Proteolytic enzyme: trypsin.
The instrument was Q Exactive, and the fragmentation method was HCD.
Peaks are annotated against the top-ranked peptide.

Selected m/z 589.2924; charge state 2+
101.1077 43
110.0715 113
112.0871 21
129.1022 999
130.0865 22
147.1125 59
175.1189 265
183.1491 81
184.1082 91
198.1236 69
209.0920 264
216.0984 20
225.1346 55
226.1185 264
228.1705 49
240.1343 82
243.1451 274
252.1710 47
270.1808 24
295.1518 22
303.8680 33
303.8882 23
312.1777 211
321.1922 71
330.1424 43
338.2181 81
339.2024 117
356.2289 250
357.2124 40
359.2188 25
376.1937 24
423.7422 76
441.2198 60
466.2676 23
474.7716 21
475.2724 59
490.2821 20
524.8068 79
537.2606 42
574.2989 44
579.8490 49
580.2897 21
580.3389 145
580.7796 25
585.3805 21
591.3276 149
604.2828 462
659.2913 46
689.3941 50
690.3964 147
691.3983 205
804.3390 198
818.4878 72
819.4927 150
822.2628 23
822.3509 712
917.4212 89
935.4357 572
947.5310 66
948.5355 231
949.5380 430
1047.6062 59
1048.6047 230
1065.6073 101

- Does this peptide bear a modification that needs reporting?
  Yes - dioxidation on W4.

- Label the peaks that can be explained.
  101.1077 imm. K; 110.0715 imm. H; 112.0871 imm. R-NH3; 175.1189 y1; 225.1346 b2-H2O; 226.1185 b2-NH3; 243.1451 b2; 295.1518 y2-NH3; 312.1777 y2; 338.2181 b3-H2O; 339.2024 b3-NH3; 356.2289 b3; 441.2198 y3; 574.2989 b4; 580.2897 precursor-H2O++; 580.7796 precursor-NH3++; 604.2828 y4; 804.3390 y5-H2O; 822.3509 y5; 917.4212 y6-H2O; 935.4357 y6

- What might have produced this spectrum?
  NKIW(+31.99)YEHR
How sure: highly likely

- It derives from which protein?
  Isocitrate dehydrogenase [NADP], mitochondrial (IDH2, P48735), residues 281 to 288.

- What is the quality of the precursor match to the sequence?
  The expected m/z is 589.2911, making the error +2.2 ppm.